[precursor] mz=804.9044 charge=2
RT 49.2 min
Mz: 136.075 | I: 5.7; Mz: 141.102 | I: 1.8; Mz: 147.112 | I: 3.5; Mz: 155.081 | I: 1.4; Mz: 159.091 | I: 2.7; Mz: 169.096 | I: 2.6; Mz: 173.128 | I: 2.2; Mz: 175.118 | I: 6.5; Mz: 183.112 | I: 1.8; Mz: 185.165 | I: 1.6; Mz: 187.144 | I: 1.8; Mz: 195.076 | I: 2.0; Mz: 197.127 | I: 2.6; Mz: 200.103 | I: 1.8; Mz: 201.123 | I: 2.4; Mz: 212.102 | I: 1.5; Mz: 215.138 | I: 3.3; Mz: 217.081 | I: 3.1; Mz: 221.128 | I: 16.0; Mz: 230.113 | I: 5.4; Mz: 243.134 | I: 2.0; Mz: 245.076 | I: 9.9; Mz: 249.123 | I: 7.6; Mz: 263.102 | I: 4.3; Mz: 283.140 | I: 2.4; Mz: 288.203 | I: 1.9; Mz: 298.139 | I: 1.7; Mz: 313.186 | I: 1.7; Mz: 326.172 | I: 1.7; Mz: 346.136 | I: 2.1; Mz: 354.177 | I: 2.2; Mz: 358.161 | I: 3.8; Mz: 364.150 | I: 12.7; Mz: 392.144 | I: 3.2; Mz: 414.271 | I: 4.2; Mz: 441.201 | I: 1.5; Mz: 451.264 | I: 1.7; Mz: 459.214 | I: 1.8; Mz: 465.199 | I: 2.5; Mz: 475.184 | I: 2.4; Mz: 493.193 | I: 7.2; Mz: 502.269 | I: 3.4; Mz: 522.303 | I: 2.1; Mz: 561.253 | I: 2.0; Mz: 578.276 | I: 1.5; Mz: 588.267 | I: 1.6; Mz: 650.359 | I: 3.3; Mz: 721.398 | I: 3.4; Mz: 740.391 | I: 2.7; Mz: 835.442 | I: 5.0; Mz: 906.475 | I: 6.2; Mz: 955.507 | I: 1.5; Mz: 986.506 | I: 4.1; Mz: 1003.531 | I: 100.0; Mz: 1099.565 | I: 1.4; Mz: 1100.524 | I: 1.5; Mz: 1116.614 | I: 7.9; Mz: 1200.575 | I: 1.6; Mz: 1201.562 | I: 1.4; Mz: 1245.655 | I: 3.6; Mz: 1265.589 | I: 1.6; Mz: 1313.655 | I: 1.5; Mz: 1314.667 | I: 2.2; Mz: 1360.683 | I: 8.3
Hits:
* TFDELPANAQAYIR, almost certain
PTMs: none
Molecular formula: C72H109N19O23
Calculated mass: 1607.7944 Da
Mass error: -0.1 ppm
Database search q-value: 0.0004
Order not fixed by the main ion series: T1-F2
Labelled peaks:
* 1003.531 = y9
* 221.128 = a2
* 364.150 = b3
* 245.076 = int DE
* 1360.683 = y12
* 1116.614 = y10
* 249.123 = b2
* 493.193 = b4
* 175.118 = y1
* 906.475 = y8
* 136.075 = immonium Y
* 835.442 = y7
* 263.102 = int FD
* 986.506 = y9-NH3
* 358.161 = int DEL
* 1245.655 = y11
* 502.269 = y9^2+
* 721.398 = y6
* 215.138 = int EL-CO
* 650.359 = y5
* 392.144 = int FDE
* 217.081 = int DE-CO
* 169.096 = int PA
* 465.199 = a4
* 283.140 = int PAN
* 475.184 = b4-H2O
* 354.177 = int PANA
* 522.303 = y4
* 346.136 = b3-H2O
* 243.134 = int EL
* 288.203 = y2
* 200.103 = int AQ
* 141.102 = int PA-CO
* 451.264 = y3
* 588.267 = b5-H2O

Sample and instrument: The sample was digested using trypsin. Recorded on Orbitrap Fusion Lumos.